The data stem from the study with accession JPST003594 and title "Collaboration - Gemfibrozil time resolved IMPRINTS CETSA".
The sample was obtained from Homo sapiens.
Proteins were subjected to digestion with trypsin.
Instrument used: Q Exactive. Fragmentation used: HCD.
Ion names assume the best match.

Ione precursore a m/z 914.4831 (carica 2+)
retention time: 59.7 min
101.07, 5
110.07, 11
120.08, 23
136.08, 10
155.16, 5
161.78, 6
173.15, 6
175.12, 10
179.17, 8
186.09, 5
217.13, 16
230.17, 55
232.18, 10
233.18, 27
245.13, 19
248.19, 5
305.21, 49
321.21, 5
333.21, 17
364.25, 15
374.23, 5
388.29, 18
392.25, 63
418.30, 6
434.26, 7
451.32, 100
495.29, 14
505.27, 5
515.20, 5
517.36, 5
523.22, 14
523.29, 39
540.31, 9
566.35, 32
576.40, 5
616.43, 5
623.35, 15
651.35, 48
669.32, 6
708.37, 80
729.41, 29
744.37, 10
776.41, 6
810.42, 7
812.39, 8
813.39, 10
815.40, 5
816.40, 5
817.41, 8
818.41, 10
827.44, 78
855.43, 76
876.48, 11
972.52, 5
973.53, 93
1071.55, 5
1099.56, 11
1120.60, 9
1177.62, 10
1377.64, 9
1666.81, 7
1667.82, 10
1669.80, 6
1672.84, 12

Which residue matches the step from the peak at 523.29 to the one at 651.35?
gap=128.06; residue=glutamine (Q); residue mass=128.06

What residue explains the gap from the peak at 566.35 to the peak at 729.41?
Delta = 163.06; match: tyrosine (Y) (residue mass 163.06).

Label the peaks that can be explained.
Q immonium 101.07
F immonium 120.08
Y immonium 136.08
int. QG 186.09
int. FP-28 217.13
int. FP 245.13
whole tag 305.21
a1 364.25
b1 392.25
y1 451.32
a2 495.29
b2-18 505.27
int. PFYD 523.22
b2 523.29
y2 566.35
a3 623.35
b3 651.35
b4 708.37
y3 729.41
a5 827.44
b5 855.43
y4 876.48
y5 973.53
b7 1099.56
y6 1120.60
y7 1177.62
b9 1377.64

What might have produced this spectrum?
(+304.21)-SMQGFPFYDK(+304.21)
Assignment confidence: 0.99

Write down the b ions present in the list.
b1, b2, b3, b4, b5, b7 and b9.